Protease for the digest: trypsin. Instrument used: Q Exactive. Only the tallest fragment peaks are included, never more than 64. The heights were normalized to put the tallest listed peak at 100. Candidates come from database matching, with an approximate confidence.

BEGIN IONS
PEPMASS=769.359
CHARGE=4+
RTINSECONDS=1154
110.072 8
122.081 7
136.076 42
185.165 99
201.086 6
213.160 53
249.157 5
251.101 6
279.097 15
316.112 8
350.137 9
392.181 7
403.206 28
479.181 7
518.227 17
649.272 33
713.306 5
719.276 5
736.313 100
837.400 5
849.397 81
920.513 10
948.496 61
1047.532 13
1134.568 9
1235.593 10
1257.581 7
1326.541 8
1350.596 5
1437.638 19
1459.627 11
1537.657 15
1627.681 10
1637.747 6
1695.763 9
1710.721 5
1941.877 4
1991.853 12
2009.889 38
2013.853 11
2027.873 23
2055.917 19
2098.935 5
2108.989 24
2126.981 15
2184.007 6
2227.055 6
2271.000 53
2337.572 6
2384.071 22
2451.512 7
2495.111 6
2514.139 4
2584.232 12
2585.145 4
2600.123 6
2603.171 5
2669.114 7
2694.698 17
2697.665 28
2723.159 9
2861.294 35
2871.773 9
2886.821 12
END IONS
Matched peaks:
y6: 736.313
a2: 185.165
y7: 849.397
y20: 2271.000
b2: 213.160
imm. Y: 136.076
b18-H2O: 2009.889
y5: 649.272
y3: 403.206
b19-H2O: 2108.989
b18: 2027.873
y21: 2384.071
y18: 2055.917
y4: 518.227
b19: 2126.981
internal YD: 279.097
y9: 1047.532
y13: 1459.627
y11: 1235.593
y10: 1134.568
internal YDA: 350.137
y15: 1695.763
internal DAE: 316.112
imm. H: 110.072
internal LYD: 392.181
y22-H2O: 2495.111
internal AE: 201.086
y19: 2184.007
internal YD-CO: 251.101
y6-NH3: 719.276
Proposed sequence: VLYDAELSQMQTHVSDTSVVLSMDNNR + a sodium ion in place of a proton (+21.982 Da) (site open) [probable]